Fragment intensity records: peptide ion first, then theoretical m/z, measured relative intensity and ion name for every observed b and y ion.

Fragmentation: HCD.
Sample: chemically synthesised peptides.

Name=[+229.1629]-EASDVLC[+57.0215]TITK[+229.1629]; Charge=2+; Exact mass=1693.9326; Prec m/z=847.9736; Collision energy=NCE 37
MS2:
(632.309, 100.0) "b4+"
(731.377, 44.0) "b5+"
(477.323, 43.0) "y2+"
(359.213, 38.0) "b1+"
(376.276, 36.0) "y1+"
(844.461, 29.0) "b6+"
(851.486, 24.0) "y5+"
(430.250, 18.0) "b2+"
(691.455, 18.0) "y4+"
(964.570, 17.0) "y6+"
(590.407, 16.0) "y3+"
(1004.492, 14.0) "b7+"
(1063.638, 13.0) "y7+"
(1105.540, 11.0) "b8+"
(517.282, 10.0) "b3+"
(1336.734, 7.0) "y10+"
(1218.624, 5.0) "b9+"
(1265.697, 5.0) "y9+"
(1319.671, 4.0) "b10+"
(1178.665, 3.0) "y8+"

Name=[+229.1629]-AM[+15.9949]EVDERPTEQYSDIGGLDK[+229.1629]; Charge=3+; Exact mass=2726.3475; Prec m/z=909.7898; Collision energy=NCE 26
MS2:
(968.994, 100.0) "y15++"
(791.381, 46.4) "b5+"
(948.928, 32.2) "b14++"
(376.276, 28.6) "y1+"
(831.514, 21.4) "y6+"
(727.372, 17.9) "y11++"
(904.473, 17.9) "y14++"
(1176.547, 17.9) "b19++"
(718.430, 10.7) "y5+"
(538.766, 7.1) "b7++"
(702.337, 7.1) "b10++"
(1005.470, 3.6) "b15++"
(1076.042, 3.6) "y17++"

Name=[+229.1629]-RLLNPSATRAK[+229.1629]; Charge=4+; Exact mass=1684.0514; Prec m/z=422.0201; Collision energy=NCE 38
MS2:
(480.295, 100.0) "y7++"
(376.276, 46.0) "y1+"
(447.313, 45.0) "y2+"
(431.769, 43.0) "y6++"
(363.745, 40.0) "b4++"
(455.787, 38.0) "b6++"
(491.306, 23.0) "b7++"
(537.317, 21.0) "y8++"
(193.639, 16.0) "b1++"
(388.253, 13.0) "y5++"
(541.830, 11.0) "b8++"
(413.589, 9.0) "b9+++"
(593.859, 8.0) "y9++"
(612.439, 8.0) "b3+"
(320.533, 7.0) "y7+++"
(412.271, 7.0) "b5++"
(726.482, 7.0) "b4+"
(650.401, 6.0) "y10++"
(250.181, 5.0) "b2++"
(386.271, 5.0) "b1+"
(352.734, 4.0) "y4++"
(306.723, 3.0) "b3++"
(437.268, 3.0) "b10+++"
(302.211, 2.0) "y3++"
(910.567, 2.0) "b6+"

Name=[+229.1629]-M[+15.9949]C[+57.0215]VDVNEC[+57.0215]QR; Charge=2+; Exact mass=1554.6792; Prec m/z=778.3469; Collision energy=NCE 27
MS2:
(805.362, 100.0) "y6+"
(751.332, 64.0) "b4+"
(463.208, 26.0) "y3+"
(1179.488, 21.0) "y9+"
(1093.486, 20.0) "b7+"
(377.206, 15.0) "b1+"
(175.119, 14.0) "y1+"
(850.400, 14.0) "b5+"
(920.389, 14.0) "y7+"
(636.305, 9.0) "b3+"
(706.294, 9.0) "y5+"
(964.443, 8.0) "b6+"
(1019.457, 8.0) "y8+"
(537.236, 7.0) "b2+"
(1381.575, 7.0) "b9+"
(1253.516, 6.0) "b8+"
(303.178, 2.0) "y2+"

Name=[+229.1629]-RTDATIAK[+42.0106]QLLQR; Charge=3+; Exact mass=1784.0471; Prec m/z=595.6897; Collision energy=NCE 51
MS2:
(301.677, 100.0) "b3++"
(175.119, 54.0) "y1+"
(602.346, 30.0) "b3+"
(387.719, 20.0) "b5++"
(416.262, 13.0) "y3+"
(303.178, 12.0) "y2+"
(529.346, 12.0) "y4+"
(774.431, 12.0) "b5+"
(337.195, 10.0) "b4++"
(386.271, 10.0) "b1+"
(673.383, 10.0) "b4+"
(444.261, 9.0) "b6++"
(479.780, 7.0) "b7++"
(958.552, 7.0) "b7+"
(193.639, 6.0) "b1++"
(887.515, 6.0) "b6+"
(898.547, 6.0) "y7+"
(244.163, 5.0) "b2++"
(827.510, 5.0) "y6+"
(487.319, 3.0) "b2+"

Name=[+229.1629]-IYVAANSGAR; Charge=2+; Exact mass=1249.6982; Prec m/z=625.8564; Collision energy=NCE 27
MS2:
(908.458, 100.0) "y9+"
(343.254, 92.0) "b1+"
(646.327, 34.0) "y7+"
(506.318, 30.0) "b2+"
(676.423, 29.0) "b4+"
(175.119, 27.0) "y1+"
(605.386, 25.0) "b3+"
(745.395, 23.0) "y8+"
(747.460, 14.0) "b5+"
(1076.594, 14.0) "b9+"
(861.503, 12.0) "b6+"
(575.290, 11.0) "y6+"
(504.252, 9.0) "y5+"
(948.535, 8.0) "b7+"
(1005.557, 8.0) "b8+"
(303.178, 6.0) "y3+"
(390.210, 6.0) "y4+"

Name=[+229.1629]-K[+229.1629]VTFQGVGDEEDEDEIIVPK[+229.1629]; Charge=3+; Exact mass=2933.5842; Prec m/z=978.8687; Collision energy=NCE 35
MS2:
(473.328, 100.0) "y2+"
(695.908, 24.0) "b9++"
(560.350, 21.0) "b6++"
(1004.499, 21.0) "b14++"
(572.397, 19.0) "y3+"
(376.276, 18.0) "y1+"
(1069.021, 16.0) "b15++"
(882.464, 14.0) "b12++"
(531.839, 12.0) "b5++"
(609.884, 11.0) "b7++"
(685.481, 11.0) "y4+"
(1062.671, 9.0) "b5+"
(587.428, 8.0) "b1+"
(760.430, 8.0) "b10++"
(686.497, 7.0) "b2+"
(1119.693, 7.0) "b6+"
(824.951, 6.0) "b11++"
(638.395, 5.0) "b8++"
(787.544, 5.0) "b3+"
(934.613, 5.0) "b4+"
(946.986, 5.0) "b13++"
(1218.761, 5.0) "b7+"
(394.276, 4.0) "b3++"
(467.810, 4.0) "b4++"
(1390.809, 4.0) "b9+"
(798.565, 3.0) "y5+"
(1125.562, 3.0) "b16++"
(237.168, 2.0) "y2++"
(294.218, 2.0) "b1++"
(927.608, 2.0) "y6+"
(1275.782, 2.0) "b8+"
(1519.852, 2.0) "b10+"
(343.752, 1.0) "b2++"
(1042.635, 1.0) "y7+"

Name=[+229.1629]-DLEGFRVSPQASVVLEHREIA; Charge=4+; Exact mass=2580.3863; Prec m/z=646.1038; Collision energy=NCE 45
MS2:
(567.311, 100.0) "b8++"
(679.867, 93.0) "b10++"
(625.342, 68.0) "y5+"
(758.901, 64.0) "b12++"
(715.385, 48.0) "b11++"
(867.468, 37.0) "y7+"
(474.261, 31.0) "b6++"
(754.384, 31.0) "y6+"
(966.537, 24.0) "y8+"
(345.197, 23.0) "b1+"
(458.281, 21.0) "b2+"
(488.283, 19.0) "y4+"
(587.324, 14.0) "b3+"
(644.345, 14.0) "b4+"
(808.436, 14.0) "b13++"
(523.795, 7.0) "b7++"

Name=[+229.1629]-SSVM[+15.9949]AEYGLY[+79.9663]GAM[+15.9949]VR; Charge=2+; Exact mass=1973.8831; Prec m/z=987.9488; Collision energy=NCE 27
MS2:
(503.303, 100.0) "b3+"
(175.119, 96.0) "y1+"
(850.418, 94.0) "b6+"
(962.417, 83.0) "y8+"
(1013.481, 73.0) "b7+"
(317.202, 63.0) "b1+"
(1125.480, 62.0) "y9+"
(274.187, 37.0) "y2+"
(650.338, 35.0) "b4+"
(404.234, 34.0) "b2+"
(721.375, 32.0) "b5+"
(1472.595, 27.0) "y12+"
(1183.587, 26.0) "b9+"
(792.311, 24.0) "y6+"
(1325.560, 23.0) "y11+"
(549.281, 22.0) "y5+"
(1426.616, 16.0) "b10+"
(1658.695, 16.0) "y14+"
(1070.503, 15.0) "b8+"
(905.395, 14.0) "y7+"
(1254.522, 14.0) "y10+"

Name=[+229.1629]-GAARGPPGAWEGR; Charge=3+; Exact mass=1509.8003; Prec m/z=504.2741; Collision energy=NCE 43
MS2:
(232.140, 100.0) "y2+"
(772.374, 71.0) "y7+"
(175.119, 55.0) "y1+"
(358.229, 38.0) "b2+"
(293.187, 36.0) "b4++"
(429.266, 36.0) "b3+"
(675.321, 34.0) "y6+"
(482.780, 33.0) "b9++"
(926.448, 26.0) "y9+"
(447.261, 21.0) "b8++"
(575.820, 20.0) "b10++"
(869.426, 18.0) "y8+"
(547.262, 16.0) "y4+"
(618.299, 13.0) "y5+"
(287.192, 12.0) "b1+"
(640.341, 12.0) "b11++"
(361.183, 11.0) "y3+"
(435.217, 11.0) "y8++"
(668.852, 10.0) "b12++"
(386.690, 9.0) "y7++"
(321.698, 8.0) "b5++"
(964.553, 5.0) "b9+"
(370.224, 4.0) "b6++"
(585.367, 4.0) "b4+"
(612.815, 3.0) "y12++"
(418.751, 2.0) "b7++"
(541.778, 2.0) "y10++"
(577.297, 1.0) "y11++"

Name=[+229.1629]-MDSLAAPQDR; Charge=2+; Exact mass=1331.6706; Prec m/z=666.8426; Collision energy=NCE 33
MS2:
(175.119, 100.0) "y1+"
(818.428, 83.0) "b6+"
(476.238, 76.0) "b2+"
(857.448, 68.0) "y8+"
(747.391, 57.0) "b5+"
(1158.566, 27.0) "b9+"
(676.354, 26.0) "b4+"
(515.257, 25.0) "y4+"
(972.474, 20.0) "y9+"
(361.211, 19.0) "b1+"
(563.270, 19.0) "b3+"
(657.331, 19.0) "y6+"
(586.294, 13.0) "y5+"
(770.416, 9.0) "y7+"
(1043.539, 5.0) "b8+"
(290.146, 4.0) "y2+"

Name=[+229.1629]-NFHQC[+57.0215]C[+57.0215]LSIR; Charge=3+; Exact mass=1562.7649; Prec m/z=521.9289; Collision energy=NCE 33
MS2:
(491.282, 100.0) "b2+"
(808.380, 77.0) "y6+"
(628.340, 75.0) "b3+"
(378.703, 54.0) "b4++"
(648.350, 51.0) "y5+"
(936.439, 38.0) "y7+"
(375.235, 37.0) "y3+"
(175.119, 36.0) "y1+"
(314.674, 33.0) "b3++"
(488.319, 31.0) "y4+"
(344.213, 28.0) "b1+"
(458.718, 19.0) "b5++"
(538.734, 16.0) "b6++"
(537.253, 9.0) "y8++"
(288.203, 7.0) "y2+"
(638.792, 7.0) "b8++"
(404.694, 6.0) "y6++"
(468.723, 6.0) "y7++"
(756.399, 6.0) "b4+"
(595.276, 5.0) "b7++"
(324.679, 3.0) "y5++"
(610.787, 3.0) "y9++"
(1073.498, 1.0) "y8+"